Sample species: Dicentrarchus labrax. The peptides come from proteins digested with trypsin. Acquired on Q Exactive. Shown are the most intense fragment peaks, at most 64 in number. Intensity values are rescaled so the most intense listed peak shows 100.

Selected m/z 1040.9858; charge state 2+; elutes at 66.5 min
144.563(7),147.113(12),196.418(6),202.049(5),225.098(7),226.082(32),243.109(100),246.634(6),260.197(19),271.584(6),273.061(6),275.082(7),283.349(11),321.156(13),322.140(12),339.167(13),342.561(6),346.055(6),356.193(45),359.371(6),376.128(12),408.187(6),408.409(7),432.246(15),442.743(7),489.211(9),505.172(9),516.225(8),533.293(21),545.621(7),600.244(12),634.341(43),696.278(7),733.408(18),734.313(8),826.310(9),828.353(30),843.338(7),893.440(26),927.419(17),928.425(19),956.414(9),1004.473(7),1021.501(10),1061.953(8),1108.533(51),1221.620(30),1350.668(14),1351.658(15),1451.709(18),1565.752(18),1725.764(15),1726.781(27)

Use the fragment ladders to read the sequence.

With m/z 1040.9858 and charge 2+, the precursor has a neutral mass of 2079.957 Da.

y ladder, read from the C-terminal end, beginning with water plus a proton (19.018):
y1 147.113: +128.095 = K
y2 260.197: +113.084 = L/I
y4 432.246: +172.049 = a gap (could be D + G, in either order)
y5 533.293: +101.047 = T
y6 634.341: +101.048 = T
y7 733.408: +99.067 = V
y8 893.440: +160.032 = C(+57.02)
y9 1021.501: +128.061 = Q
y10 1108.533: +87.032 = S
y11 1221.620: +113.087 = L/I
y12 1350.668: +129.048 = E
y13 1451.709: +101.041 = T
y14 1565.752: +114.043 = N
From the last y ion to the whole peptide (MH+): 515.21 = an unread stretch

Series: b; read from: N-terminus; start: a proton (1.007):
b2 243.109: +242.102 = a gap (could be N + Q, in either order)
b3 356.193: +113.084 = L/I
b4 516.225: +160.032 = C(+57.02)

Partial sequence: <242.102>LC[Carbamidomethyl]NTELSQC[Carbamidomethyl]VTT<172.049>LK. Leu and Ile weigh the same, so both are written L.

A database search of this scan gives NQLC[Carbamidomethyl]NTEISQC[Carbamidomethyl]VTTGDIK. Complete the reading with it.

242.102 Da is NQ, whose residues add up to 242.102.
172.049 Da is GD, whose residues add up to 172.048.
Whole peptide: calculated 2079.957 Da, measured 2079.957.

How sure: 99%
Explained peaks: 243.109: b2, 1108.533: y10, 356.193: b3, 634.341: y6, 226.082: b2-NH3, 1221.620: y11, 893.440: y8, 533.293: y5, 260.197: y2, 1565.752: y14, 1451.709: y13, 733.408: y7, 432.246: y4, 1350.668: y12, 339.167: b3-NH3, 376.128: internal C[Carbamidomethyl]NT, 147.113: y1, 1021.501: y9, 956.414: b8-NH3, 505.172: internal C[Carbamidomethyl]NTE, 489.211: internal LC[Carbamidomethyl]NT, 516.225: b4, 225.098: b2-H2O, 843.338: b7-NH3, 275.082: internal C[Carbamidomethyl]N, 1004.473: y9-NH3